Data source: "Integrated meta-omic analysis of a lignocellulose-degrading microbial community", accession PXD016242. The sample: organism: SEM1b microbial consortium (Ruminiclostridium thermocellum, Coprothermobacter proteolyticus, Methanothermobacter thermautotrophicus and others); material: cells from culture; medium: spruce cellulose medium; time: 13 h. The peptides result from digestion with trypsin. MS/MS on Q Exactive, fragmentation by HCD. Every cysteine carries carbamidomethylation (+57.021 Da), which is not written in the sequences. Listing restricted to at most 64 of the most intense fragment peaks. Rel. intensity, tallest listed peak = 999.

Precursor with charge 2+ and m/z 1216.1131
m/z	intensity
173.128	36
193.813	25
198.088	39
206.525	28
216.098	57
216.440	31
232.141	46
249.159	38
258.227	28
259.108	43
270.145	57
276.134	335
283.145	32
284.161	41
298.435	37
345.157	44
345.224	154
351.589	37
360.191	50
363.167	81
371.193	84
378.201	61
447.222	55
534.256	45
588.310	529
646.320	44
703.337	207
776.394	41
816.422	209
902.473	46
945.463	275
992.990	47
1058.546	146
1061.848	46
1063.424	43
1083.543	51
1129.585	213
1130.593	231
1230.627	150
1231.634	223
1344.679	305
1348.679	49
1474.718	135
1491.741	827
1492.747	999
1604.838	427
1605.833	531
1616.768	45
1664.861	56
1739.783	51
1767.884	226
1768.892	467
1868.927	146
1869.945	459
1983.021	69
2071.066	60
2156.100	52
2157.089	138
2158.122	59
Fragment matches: 232.141 (y2 +GR); 345.224 (y3 +L); 588.310 (y5 +NE); 703.337 (y6 +D); 816.422 (y7 +I); 945.463 (y8 +E); 1058.546 (y9 +L); 1129.585 (y10 +A); 1230.627 (y11 +T); 1344.679 (y12 +N); 1491.741 (y13 +F); 1604.838 (y14 +I); 1767.884 (y15 +Y); 1868.927 (y16 +T); 2156.100 (y19 +SSL); 276.134 (b2 +FQ); 363.167 (b3 +S); 1474.718 (y13-NH3); 259.108 (b2-NH3); 345.157 (b3-H2O); 646.320 (b6-H2O); 198.088 (int QS-H2O); 216.098 (int QS); 360.191 (int LTY-H2O); 378.201 (int LTY); 1130.593 (y10 iso1); 1231.634 (y11 iso1); 1492.747 (y13 iso1); 1605.833 (y14 iso1); 1768.892 (y15 iso1)
Top candidate: FQSSLTYIFNTALEIDNELGR, probability 99%
Calculated mass: 2430.2067 Da
Mass error: +2.0 ppm
Matched intensity: 80%
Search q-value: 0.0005
Source protein: Uncharacterized protein (Cthe_1047, A3DEA0)
Protein positions: 148-168
Organism: Acetivibrio thermocellus